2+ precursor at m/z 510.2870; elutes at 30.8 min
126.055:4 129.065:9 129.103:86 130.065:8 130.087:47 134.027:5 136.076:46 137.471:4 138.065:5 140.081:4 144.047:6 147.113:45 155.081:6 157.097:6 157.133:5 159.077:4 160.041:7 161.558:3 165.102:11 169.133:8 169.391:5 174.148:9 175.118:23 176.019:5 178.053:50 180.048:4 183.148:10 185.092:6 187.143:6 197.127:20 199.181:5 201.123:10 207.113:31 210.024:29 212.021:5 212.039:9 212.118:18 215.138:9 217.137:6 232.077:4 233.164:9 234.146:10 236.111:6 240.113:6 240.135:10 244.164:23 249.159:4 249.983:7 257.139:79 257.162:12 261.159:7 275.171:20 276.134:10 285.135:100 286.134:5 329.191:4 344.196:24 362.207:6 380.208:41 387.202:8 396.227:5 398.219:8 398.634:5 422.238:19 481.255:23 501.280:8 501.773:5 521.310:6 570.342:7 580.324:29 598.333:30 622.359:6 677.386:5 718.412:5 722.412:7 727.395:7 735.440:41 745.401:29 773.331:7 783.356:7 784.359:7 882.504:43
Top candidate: HFLTVFQK
ID confidence: 0.99
Modifications: none
Error: -0.5 ppm
Explained intensity: 61%
Neutral mass: 1018.559 Da
What each peak is: y1 at 147.113, y2 at 275.171, y3 at 422.238, y4 at 521.310, y4^2 at 261.159, y5 at 622.359, y6 at 735.440, y7 at 882.504, b2 at 285.135, b3 at 398.219, b5 at 598.333, b6 at 745.401, y1-H2O at 129.103, y1-NH3 at 130.087, y2-H2O at 257.162, y6-NH3 at 718.412, b3-H2O at 380.208, b4-H2O at 481.255, b5-H2O at 580.324, b6-H2O at 727.395, a2 at 257.139, a5 at 570.342, prec-H2O^2 at 501.280, prec-NH3^2 at 501.773, int(LT-CO) at 187.143, int(LT-H2O) at 197.127, int(TV) at 201.123, int(LT) at 215.138, int(FQ) at 276.134, int(FLT-H2O) at 344.196, int(FLT) at 362.207

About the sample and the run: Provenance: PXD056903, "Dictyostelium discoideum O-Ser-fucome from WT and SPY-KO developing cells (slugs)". The sample under study is from Dictyostelium discoideum. Recorded for this sample: strain: AX3; genotype: wild type; treatment: immunoprecipitation with anti-O-Ser-fucose antibody; extract: anti-FOS immunoprecipitate. Protease used: trypsin. Acquisition details: instrument Q Exactive Plus, fragmentation HCD.